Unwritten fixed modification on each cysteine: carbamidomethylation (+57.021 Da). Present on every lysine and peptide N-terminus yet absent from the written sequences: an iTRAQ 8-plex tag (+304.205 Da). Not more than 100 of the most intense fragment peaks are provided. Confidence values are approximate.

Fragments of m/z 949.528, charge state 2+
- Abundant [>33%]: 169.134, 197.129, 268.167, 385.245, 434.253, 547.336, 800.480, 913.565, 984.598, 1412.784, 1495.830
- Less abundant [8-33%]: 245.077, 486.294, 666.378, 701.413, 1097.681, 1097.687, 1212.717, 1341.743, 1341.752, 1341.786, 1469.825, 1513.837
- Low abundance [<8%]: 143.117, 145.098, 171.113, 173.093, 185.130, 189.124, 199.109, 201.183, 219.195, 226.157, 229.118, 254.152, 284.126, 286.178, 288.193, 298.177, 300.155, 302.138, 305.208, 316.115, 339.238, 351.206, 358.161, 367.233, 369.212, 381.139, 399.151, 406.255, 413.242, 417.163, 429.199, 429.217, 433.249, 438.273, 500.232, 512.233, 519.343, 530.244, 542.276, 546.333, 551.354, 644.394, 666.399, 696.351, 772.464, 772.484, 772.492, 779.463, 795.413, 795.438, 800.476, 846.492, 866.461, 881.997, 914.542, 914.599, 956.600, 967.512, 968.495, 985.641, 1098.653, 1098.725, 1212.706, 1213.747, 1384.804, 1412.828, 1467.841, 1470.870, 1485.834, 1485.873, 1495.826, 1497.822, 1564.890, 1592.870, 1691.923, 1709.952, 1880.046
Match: ELPGVLALDEATPVAV
Estimated probability: 99%
Calculated monoisotopic mass: 1897.0715 Da
Explained intensity: 83%
Interpreted peaks: y2 189.12 | y3 288.19 | y4 385.25 | y5 486.29 | b1 434.25 | b2 547.34 | b3 644.39 | b4 701.41 | b5 800.48 | b6 913.57 | b7 984.60 | b8 1097.69 | b9 1212.72 | b10 1341.75 | b11 1412.78 | b12 1513.84 | b14 1709.95 | y2-H2O 171.11 | y4-H2O 367.23 | y10-H2O 967.51 | b12-H2O 1495.83 | b13-H2O 1592.87 | b14-H2O 1691.92 | a1 406.26 | a2 519.34 | a5 772.48 | a7 956.60 | a11 1384.80 | a12 1485.83 | int AT-CO 145.10 | int PV-CO 169.13 | int AT 173.09 | int LA 185.13 | int PV 197.13 | int TP 199.11 | int LD 229.12 | int DE 245.08 | int PGV 254.15 | int LPG 268.17 | int EAT-H2O 284.13 | int TPV 298.18 | int ALD 300.16 | int EAT 302.14 | int DEA 316.12 | int LDE 358.16 | int ATPV 369.21 | int LALD 413.24 | int DEAT 417.16 | int ALDE 429.20 | int PGVLA 438.27 | int PGVLAL 551.35 | intact tag 305.21

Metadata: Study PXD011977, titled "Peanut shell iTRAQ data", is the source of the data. Organism: Arachis hypogaea. Experimental condition: run type: fraction series; material: shell; extract: high-pH reversed-phase peptide fraction; itraq channels: mixed treatment conditions. The protein sample was treated with trypsin for digestion. Instrument for these spectra: TripleTOF 5600.